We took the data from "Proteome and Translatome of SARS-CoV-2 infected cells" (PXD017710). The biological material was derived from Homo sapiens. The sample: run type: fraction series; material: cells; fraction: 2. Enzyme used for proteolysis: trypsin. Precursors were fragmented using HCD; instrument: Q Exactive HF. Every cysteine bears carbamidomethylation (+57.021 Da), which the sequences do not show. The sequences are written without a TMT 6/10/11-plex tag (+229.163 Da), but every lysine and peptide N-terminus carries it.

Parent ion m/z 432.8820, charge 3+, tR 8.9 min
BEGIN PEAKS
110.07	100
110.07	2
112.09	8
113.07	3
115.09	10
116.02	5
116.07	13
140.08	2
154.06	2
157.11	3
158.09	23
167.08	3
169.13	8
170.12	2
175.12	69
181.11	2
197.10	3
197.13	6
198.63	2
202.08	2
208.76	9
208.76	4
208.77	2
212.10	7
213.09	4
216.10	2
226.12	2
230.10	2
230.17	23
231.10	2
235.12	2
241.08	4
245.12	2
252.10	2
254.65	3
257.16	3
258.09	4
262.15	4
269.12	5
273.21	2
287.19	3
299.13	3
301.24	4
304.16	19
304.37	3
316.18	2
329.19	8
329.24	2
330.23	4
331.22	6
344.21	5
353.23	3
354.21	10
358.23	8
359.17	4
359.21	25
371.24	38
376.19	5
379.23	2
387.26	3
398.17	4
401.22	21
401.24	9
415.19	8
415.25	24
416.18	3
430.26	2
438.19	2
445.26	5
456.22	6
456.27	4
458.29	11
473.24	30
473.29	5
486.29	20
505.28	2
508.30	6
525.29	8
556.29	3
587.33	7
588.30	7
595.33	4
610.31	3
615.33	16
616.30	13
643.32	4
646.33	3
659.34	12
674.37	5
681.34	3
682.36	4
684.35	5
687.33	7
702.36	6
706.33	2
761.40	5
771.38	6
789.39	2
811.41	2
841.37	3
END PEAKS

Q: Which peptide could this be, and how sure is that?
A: EPCAHPNSR
Match confidence: 99%
Next best: none close

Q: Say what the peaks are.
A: 110.07 H immonium | 112.09 R-NH3 immonium | 157.11 y1-H2O | 158.09 y1-NH3 | 175.12 y1 | 230.17 intact tag | 245.12 y2-NH3 | 262.15 y2 | 299.13 PNS internal | 331.22 a1 | 359.17 y3-NH3 | 359.21 b1 | 376.19 y3 | 456.22 y4-NH3 | 456.27 b2 | 473.24 y4 | 588.30 a3 | 610.31 y5 | 616.30 b3 | 659.34 a4 | 681.34 y6 | 687.33 b4 | 841.37 y7